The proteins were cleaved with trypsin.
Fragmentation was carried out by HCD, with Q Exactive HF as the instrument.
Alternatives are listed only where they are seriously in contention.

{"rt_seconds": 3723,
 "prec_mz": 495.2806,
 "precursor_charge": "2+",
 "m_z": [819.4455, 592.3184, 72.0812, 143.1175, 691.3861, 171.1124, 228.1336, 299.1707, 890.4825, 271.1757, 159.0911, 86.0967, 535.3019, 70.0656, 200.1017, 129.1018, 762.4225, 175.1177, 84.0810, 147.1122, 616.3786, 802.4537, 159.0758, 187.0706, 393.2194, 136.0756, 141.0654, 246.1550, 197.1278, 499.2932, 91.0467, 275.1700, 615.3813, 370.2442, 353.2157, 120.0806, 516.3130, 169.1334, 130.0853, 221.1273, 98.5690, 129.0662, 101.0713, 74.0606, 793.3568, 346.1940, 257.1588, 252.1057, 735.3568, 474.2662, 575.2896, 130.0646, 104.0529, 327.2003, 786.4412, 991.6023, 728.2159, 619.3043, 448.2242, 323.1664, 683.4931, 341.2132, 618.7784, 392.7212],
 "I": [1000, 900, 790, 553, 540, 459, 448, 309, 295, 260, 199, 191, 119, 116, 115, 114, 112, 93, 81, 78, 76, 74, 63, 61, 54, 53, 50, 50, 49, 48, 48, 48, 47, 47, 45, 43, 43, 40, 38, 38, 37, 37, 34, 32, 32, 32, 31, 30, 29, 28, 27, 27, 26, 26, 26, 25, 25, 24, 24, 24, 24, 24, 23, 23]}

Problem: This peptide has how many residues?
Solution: Peptide length = 10 residues.

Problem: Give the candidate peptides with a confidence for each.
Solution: VAGAVGFNVR (99%)

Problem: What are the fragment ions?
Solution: 72.0812 -> V immonium, 101.0713 -> int AG-CO, 120.0806 -> F immonium, 129.0662 -> int AG, 143.1175 -> a2, 171.1124 -> b2, 175.1177 -> y1, 200.1017 -> int AGA, 228.1336 -> b3, 257.1588 -> y2-NH3, 271.1757 -> a4, 299.1707 -> b4, 346.1940 -> y6(2+), 535.3019 -> y4, 575.2896 -> y5-NH3, 592.3184 -> y5, 691.3861 -> y6, 762.4225 -> y7, 819.4455 -> y8, 890.4825 -> y9